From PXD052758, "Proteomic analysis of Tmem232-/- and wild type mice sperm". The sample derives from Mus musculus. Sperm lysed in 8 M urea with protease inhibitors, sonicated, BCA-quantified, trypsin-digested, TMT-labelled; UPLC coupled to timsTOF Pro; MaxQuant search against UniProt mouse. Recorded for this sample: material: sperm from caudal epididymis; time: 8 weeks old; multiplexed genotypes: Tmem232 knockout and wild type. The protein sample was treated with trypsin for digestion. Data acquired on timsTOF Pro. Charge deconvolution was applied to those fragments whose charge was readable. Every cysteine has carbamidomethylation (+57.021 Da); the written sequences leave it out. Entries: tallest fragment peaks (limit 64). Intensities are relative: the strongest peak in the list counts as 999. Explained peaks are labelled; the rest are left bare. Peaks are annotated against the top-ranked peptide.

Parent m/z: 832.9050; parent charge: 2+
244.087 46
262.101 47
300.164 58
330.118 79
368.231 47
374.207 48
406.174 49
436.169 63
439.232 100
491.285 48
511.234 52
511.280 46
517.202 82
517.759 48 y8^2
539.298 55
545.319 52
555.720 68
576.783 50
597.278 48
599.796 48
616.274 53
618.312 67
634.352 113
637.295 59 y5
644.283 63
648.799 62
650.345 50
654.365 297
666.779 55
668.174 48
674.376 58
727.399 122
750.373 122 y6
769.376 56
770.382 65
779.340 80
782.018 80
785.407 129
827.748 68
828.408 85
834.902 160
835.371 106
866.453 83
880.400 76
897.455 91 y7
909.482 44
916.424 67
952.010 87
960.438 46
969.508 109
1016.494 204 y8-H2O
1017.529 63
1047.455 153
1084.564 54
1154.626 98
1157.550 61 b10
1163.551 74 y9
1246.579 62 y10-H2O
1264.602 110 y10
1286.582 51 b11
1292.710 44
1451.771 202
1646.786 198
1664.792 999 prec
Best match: GEITTEHFLEEFGR (90%)
Formula: C74H109N19O25 | Monoisotopic mass: 1663.7842 Da | Bonds covered: 8 of 13 | Protein: Acyl-CoA dehydrogenase family member 10 (Acad10, Q8K370) | Protein positions: 94-107 | Taxon: Mus musculus | Observed mass: 1663.795 Da | Stretches of unproven order: G1-T4, F12-R14